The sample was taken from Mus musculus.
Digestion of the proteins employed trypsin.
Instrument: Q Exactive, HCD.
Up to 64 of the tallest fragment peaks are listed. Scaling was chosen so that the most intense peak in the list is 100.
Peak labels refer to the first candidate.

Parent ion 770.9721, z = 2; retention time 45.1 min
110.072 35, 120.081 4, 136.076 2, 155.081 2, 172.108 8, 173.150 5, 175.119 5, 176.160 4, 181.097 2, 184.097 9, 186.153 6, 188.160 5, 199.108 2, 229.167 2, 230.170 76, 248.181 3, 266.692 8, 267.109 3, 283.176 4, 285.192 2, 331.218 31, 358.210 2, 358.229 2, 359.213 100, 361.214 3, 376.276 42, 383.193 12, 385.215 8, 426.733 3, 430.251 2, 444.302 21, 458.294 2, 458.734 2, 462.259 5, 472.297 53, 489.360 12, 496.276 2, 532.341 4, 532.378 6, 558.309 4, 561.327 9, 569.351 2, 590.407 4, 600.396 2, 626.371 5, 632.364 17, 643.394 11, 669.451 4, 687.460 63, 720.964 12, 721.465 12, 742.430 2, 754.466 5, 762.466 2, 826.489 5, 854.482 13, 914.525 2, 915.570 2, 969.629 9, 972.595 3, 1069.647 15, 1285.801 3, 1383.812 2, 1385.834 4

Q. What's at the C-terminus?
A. Lysine [K].

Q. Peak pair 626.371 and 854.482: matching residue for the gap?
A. The match is lysine (K) with succinylation: gap 228.111, residue mass 228.111.

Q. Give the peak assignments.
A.
y1 +K[+229.1629] 376.276
y2 +I 489.360
y3 +T 590.407
y4 +P 687.460
y5 +K[+100.0160] 915.570
y5(2+) 458.294
y6 +G 972.595
y7 +P 1069.647
b1 +[+229.1629]-E 359.213
b2 +L 472.297
b3 +P 569.351
b4 +G 626.371
b5 +K[+100.0160] 854.482
y4-H2O 669.451
a1 331.218
a2 444.302
a5 826.489
int PG 155.081
int PT-H2O 181.097
int PT 199.108
int PGK[+100.0160] 383.193
int LPGK[+100.0160] 496.276
whole tag 230.170

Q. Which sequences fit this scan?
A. [+229.1629]-ELPGK[+100.0160]PTIK[+229.1629]
P(correct): 90%

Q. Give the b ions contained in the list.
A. b1, b2, b3, b4 and b5.